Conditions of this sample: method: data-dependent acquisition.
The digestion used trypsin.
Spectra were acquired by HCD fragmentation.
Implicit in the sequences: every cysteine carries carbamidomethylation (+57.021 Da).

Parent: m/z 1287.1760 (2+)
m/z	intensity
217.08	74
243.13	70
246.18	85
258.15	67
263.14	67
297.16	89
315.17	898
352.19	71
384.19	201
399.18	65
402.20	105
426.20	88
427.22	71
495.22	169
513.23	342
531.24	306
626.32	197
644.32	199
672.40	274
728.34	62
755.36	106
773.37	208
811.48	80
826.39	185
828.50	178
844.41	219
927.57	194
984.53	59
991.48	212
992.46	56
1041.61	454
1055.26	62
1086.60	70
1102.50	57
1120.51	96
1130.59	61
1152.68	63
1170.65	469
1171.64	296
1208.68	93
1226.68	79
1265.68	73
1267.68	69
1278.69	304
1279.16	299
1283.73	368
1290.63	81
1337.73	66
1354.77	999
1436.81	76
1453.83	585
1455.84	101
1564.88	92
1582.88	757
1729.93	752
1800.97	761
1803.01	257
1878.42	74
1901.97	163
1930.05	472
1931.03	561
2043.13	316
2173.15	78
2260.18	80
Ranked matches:
- SGK(ac)SELEAFEVALENVRPTVEVK	90%
Modified residues: acetylation on K3; Molecular formula: C113H185N29O39; Theoretical neutral mass: 2572.3384 Da; Explained intensity: 80%; Cleavages seen: 16 of 22
Annotated peaks:
1354.77  y12
315.17  b3
1800.97  y16
1582.88  y14
1729.93  y15
1453.83  y13
1930.05  y17
1170.65  y10
1041.61  y9
1283.73  y11
513.23  b5-H2O
2043.13  y18
531.24  b5
1278.69  precursor-NH3^2
672.40  y6
844.41  b8
991.48  b9
773.37  b7
384.19  b4-H2O
644.32  b6
626.32  b6-H2O
927.57  y8
826.39  b8-H2O
828.50  y7
1901.97  b17
755.36  b7-H2O
402.20  b4
1120.51  b10
1564.88  y14-H2O
297.16  b3-H2O
246.18  y2
1290.63  b12
811.48  y7-NH3
1436.81  y13-NH3
217.08  internal-SE
427.22  internal-PTVE
1086.60  y19^2
243.13  internal-EL
258.15  internal-K(ac)S
1337.73  y12-NH3
1102.50  b10-H2O